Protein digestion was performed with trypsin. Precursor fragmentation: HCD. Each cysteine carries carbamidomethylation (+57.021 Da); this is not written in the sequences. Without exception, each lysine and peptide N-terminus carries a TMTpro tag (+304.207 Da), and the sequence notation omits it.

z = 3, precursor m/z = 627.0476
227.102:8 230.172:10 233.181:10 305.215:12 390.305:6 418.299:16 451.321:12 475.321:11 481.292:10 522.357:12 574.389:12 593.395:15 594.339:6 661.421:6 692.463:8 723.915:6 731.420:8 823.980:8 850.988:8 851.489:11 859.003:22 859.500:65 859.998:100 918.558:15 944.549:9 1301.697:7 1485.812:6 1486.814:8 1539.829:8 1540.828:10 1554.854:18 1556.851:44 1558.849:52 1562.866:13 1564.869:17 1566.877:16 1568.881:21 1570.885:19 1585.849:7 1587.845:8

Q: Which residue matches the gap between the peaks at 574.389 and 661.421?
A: For a gap of 87.032, the match is serine (S), with residue mass 87.032.

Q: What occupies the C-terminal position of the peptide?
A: K, that is, lysine.

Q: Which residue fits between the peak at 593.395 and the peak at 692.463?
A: Difference 99.068, in line with valine (V) (residue mass 99.068).

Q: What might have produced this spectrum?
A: LGVSGSRPEVAAK
Confidence: 99%

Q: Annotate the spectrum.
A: 418.299 [b1], 593.395 [y3], 918.558 [y6], 305.215 [whole tag], 451.321 [y1], 522.357 [y2], 574.389 [b3], 475.321 [b2], 481.292 [b7^2+], 944.549 [b7-NH3], 692.463 [y4], 731.420 [y12^2+], 390.305 [a1], 594.339 [b9^2+], 661.421 [b4]

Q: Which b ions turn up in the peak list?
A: b1, b2, b3, b4, b7 and b9.

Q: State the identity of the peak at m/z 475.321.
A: The ion at m/z 475.321 is b2, corresponding to the first 2 residues (LG), charge 1+.

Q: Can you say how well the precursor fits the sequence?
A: Theoretical m/z = 627.0467, thus error = +1.4 ppm.

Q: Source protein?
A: Uncharacterized protein KIAA1671 (KIAA1671, Q9BY89), residues 169 to 181.